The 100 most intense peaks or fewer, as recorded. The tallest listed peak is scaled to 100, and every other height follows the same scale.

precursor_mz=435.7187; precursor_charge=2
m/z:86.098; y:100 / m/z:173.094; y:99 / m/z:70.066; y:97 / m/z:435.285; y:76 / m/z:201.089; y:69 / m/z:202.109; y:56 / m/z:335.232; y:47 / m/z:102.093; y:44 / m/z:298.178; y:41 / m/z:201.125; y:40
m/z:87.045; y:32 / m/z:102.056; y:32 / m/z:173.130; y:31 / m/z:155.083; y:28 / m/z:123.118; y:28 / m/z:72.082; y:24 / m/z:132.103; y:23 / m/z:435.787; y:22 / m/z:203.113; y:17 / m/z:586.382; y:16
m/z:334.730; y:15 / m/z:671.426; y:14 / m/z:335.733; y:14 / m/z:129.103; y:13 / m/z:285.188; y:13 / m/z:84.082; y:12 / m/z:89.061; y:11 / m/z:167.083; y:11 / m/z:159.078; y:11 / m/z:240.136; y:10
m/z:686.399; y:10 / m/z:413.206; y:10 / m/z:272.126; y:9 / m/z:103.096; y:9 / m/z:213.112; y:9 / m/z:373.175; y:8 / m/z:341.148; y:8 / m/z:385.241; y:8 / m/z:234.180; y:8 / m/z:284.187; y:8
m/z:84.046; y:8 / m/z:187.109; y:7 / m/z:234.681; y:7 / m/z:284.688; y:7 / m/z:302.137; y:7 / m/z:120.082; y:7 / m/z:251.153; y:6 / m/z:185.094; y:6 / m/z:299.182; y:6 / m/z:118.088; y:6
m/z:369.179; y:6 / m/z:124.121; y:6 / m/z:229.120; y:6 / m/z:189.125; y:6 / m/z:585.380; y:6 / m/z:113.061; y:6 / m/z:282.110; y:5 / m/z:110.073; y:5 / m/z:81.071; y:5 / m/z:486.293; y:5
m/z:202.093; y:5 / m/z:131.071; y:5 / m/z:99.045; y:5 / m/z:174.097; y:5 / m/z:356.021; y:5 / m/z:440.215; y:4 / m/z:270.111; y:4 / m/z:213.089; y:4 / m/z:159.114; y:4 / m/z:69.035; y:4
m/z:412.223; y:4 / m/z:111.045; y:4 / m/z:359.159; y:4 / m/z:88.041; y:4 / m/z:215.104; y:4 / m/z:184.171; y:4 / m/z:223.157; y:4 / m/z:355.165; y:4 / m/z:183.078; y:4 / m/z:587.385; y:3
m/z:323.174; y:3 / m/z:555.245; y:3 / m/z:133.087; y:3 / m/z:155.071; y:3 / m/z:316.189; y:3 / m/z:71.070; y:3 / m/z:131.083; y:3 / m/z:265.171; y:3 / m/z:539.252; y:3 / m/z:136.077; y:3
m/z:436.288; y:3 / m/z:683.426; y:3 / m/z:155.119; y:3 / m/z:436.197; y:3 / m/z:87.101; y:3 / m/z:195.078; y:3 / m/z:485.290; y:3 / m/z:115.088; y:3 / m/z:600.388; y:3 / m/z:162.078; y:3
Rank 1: EAASVPEPA (98%)
Modified residues: none
Formula: C37H59N9O15
Mass error: +11.2 ppm
Matched intensity: 28%
Bond coverage: 5 of 8
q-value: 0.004
Residues whose order the peaks leave open: E1-A2, P6-E7, P8-A9
Annotation: immonium P at 70.066, immonium P iso1 at 71.070, immonium V at 72.082, immonium E-H2O at 84.046, a1 at 102.056, a2 at 173.094, a2 iso1 at 174.097, b2-H2O at 183.078, y2 at 187.109, b2 at 201.089, b2 iso1 at 202.093, b3 at 272.126, b4-H2O at 341.148, b4 at 359.159, y4 at 413.206, b5-H2O at 440.215

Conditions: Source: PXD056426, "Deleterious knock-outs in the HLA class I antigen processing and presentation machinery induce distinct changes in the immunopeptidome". Sample: Homo sapiens. Recorded for this sample: strain: HAP1; material: cultured cells; extract: HLA class I immunopeptides (W6/32 immunoprecipitation). No protease was used to prepare these peptides. MS instrument: Q Exactive HF | fragmentation: HCD.